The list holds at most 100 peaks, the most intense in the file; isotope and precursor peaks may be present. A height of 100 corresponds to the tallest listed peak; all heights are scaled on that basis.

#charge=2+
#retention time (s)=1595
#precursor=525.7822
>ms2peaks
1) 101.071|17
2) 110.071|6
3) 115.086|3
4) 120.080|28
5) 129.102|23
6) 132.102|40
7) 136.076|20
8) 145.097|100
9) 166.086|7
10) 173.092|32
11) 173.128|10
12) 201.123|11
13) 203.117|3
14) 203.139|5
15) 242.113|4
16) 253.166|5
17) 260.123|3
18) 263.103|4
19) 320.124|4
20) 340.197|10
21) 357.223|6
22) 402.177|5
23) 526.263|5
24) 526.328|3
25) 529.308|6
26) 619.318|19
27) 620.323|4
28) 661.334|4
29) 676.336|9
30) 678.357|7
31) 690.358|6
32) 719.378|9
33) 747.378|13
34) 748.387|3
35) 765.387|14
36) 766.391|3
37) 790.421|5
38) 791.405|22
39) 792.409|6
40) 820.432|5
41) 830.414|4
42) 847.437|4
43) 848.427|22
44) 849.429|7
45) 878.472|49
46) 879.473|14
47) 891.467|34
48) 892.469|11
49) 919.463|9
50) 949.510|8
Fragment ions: 132.102 y1; 203.139 y2; 678.357 y6; 878.472 y8; 949.510 y9; 173.092 b2; 260.123 b3; 529.308 b5; 791.405 b7; 848.427 b8; 919.463 b9; 661.334 y6-NH3; 242.113 b3-H2O; 830.414 b8-H2O; 145.097 a2; 820.432 a8; 891.467 a9; 173.128 int SL-CO; 201.123 int SL; 263.103 int FD; 320.124 int FDG; 357.223 int SLR; 120.080 immonium F; 792.409 b7 13C; 849.429 b8 13C; 879.473 y8 13C; 892.469 a9 13C
Best match: TASLRFDGAL
Estimated confidence: 0.99
Chemical formula: C46H75N13O15
Theoretical neutral mass: 1049.5506 Da
Intensity explained: 70%
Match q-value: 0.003
Observed mass: 1049.550 Da
Residues the ladder does not order: F6-D7

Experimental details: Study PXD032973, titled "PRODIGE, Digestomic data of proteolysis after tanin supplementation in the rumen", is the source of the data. The origin of the sample is Medicago x varia. No protease step here; the peptides were measured undigested.